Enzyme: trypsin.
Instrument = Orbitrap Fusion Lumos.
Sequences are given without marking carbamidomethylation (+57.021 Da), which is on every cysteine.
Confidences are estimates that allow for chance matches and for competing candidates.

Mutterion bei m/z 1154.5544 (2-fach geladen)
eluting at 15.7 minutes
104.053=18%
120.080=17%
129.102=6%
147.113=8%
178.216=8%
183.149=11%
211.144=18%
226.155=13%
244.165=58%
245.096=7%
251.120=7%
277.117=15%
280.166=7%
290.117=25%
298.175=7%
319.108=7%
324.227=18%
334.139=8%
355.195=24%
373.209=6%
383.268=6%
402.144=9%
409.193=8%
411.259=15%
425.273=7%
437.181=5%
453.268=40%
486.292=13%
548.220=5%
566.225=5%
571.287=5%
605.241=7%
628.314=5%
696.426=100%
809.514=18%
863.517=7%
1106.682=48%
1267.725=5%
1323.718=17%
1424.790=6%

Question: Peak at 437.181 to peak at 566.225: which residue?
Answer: Here the gap is 129.044, a match for glutamate (E) with its residue mass of 129.043.

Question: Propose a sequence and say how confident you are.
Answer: TGMFEGCTTGCPSLLPILEPK
Chance of being right: 0.99

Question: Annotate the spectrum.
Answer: 104.053 is imm(M) | 120.080 is imm(F) | 129.102 is y1-H2O | 147.113 is y1 | 183.149 is int(LP-CO) | 211.144 is int(LP) | 226.155 is y2-H2O | 244.165 is y2 | 277.117 is int(FE) | 280.166 is int(PSL-H2O) | 290.117 is b3 | 298.175 is int(PSL) | 319.108 is int(GCT) | 324.227 is int(LLP) | 334.139 is int(FEG) | 355.195 is y3-H2O | 373.209 is y3 | 402.144 is int(GCPS) | 409.193 is a4 | 411.259 is int(PSLL) | 437.181 is b4 | 453.268 is int(PILE) | 486.292 is y4 | 548.220 is b5-H2O | 566.225 is b5 | 605.241 is b6-H2O | 696.426 is y6 | 809.514 is y7 | 1106.682 is y10 | 1323.718 is y12 | 1424.790 is y13

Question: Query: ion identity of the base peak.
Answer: The ion y6 gives the peak at m/z 696.426; it corresponds to the last 6 residues (PILEPK), charge 1+.

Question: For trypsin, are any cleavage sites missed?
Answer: No.